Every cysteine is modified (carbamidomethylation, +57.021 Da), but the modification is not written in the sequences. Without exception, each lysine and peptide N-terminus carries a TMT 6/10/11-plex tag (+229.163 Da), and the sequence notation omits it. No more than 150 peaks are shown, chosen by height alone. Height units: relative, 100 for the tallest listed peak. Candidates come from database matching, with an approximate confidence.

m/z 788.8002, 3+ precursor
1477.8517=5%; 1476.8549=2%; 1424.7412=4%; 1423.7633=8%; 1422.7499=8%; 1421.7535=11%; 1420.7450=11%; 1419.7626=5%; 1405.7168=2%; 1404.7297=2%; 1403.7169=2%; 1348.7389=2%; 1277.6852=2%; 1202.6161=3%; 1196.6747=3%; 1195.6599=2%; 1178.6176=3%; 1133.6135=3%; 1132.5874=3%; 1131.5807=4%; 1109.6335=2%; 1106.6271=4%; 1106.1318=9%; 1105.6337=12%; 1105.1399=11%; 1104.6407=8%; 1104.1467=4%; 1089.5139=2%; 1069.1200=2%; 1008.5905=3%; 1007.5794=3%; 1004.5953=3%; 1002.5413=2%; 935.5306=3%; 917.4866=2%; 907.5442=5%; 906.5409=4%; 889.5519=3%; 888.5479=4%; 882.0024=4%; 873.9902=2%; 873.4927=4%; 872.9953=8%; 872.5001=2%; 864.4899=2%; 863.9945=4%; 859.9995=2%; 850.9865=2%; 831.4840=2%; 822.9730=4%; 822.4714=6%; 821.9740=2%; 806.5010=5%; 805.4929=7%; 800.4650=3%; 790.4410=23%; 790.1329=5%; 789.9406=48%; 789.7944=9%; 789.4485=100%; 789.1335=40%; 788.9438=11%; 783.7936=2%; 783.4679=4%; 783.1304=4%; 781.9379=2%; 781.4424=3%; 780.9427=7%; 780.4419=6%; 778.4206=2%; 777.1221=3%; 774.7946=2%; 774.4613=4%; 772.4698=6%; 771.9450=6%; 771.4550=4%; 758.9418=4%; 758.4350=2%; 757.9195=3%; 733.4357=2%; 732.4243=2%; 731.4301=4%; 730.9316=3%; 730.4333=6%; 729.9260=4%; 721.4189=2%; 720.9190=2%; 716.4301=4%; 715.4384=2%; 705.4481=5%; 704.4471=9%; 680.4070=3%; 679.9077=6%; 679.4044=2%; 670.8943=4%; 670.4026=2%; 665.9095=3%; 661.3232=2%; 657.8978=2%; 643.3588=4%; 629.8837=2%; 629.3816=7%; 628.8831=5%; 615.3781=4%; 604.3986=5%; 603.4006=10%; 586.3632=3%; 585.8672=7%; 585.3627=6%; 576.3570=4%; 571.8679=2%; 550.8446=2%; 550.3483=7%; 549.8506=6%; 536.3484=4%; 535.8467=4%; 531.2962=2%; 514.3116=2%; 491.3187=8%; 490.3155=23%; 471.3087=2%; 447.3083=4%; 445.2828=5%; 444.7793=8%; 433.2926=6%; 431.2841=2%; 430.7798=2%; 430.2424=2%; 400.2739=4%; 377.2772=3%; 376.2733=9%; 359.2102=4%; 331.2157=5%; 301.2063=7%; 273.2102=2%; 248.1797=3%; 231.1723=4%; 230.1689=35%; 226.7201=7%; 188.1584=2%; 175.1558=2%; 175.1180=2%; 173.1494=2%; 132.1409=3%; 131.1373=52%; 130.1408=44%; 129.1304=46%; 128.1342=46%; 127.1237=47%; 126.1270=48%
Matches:
  EATKPLASTTTTTIGGK 99%
PTMs: only the fixed ones
Formula: C95[13C]12H185N22[15N]3O33
Mass error: -3.9 ppm
Backbone bonds with an ion: 15 of 16
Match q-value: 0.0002
From protein: Apoptosis inhibitory protein 5 (API5) (AXX17_At2g30520, A0A178VYT1)
Neutral mass: 2363.379 Da
Peak labels: {"126.1270": "reporter", "127.1237": "reporter", "128.1342": "reporter", "129.1304": "reporter", "130.1408": "reporter", "131.1373": "reporter", "132.1409": "reporter iso1", "230.1689": "whole tag", "231.1723": "whole tag iso1", "331.2157": "a1", "359.2102": "b1", "376.2733": "y1", "377.2772": "y1 iso1", "430.2424": "b2", "433.2926": "y2", "444.7793": "b4++", "445.2828": "b4++ iso1", "490.3155": "y3", "491.3187": "y3 iso1", "531.2962": "b3", "549.8506": "b6++", "550.3483": "b6++ iso1", "550.8446": "b6++ iso2", "576.3570": "b7-H2O++", "585.3627": "b7++", "585.8672": "b7++ iso1", "586.3632": "b7++ iso2", "603.4006": "y4", "604.3986": "y4 iso1", "628.8831": "b8++", "670.4026": "b9-H2O++", "670.8943": "b9-NH3++", "679.4044": "b9++", "704.4471": "y5", "705.4481": "y5 iso1", "720.9190": "b10-H2O++", "721.4189": "b10-H2O++ iso1", "729.9260": "b10++", "730.4333": "b10++ iso1", "730.9316": "b10++ iso2", "731.4301": "b10++ iso3", "771.4550": "b11-H2O++", "771.9450": "b11-NH3++", "780.4419": "b11++", "780.9427": "b11++ iso1", "781.4424": "b11++ iso2", "781.9379": "b11++ iso3", "783.1304": "precursor-NH3+++", "783.4679": "precursor-NH3+++ iso1", "783.7936": "precursor-NH3+++ iso2", "805.4929": "y6", "806.5010": "y6 iso1", "821.9740": "b12-H2O++", "822.4714": "b12-NH3++", "822.9730": "b12-NH3++ iso1", "872.5001": "b13-H2O++", "872.9953": "b13-NH3++", "873.4927": "b13-NH3++ iso1", "873.9902": "b13-NH3++ iso2", "888.5479": "b4", "889.5519": "b4 iso1", "906.5409": "y7", "907.5442": "y7 iso1", "1007.5794": "y8", "1008.5905": "y8 iso1", "1195.6599": "y10", "1476.8549": "y13"}

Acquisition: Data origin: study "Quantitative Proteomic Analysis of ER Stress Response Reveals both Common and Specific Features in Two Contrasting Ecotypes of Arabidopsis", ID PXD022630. Organism of origin: Arabidopsis thaliana. Recorded for this sample: material: whole seedlings. The digest was prepared with trypsin. These are HCD spectra acquired on Q Exactive.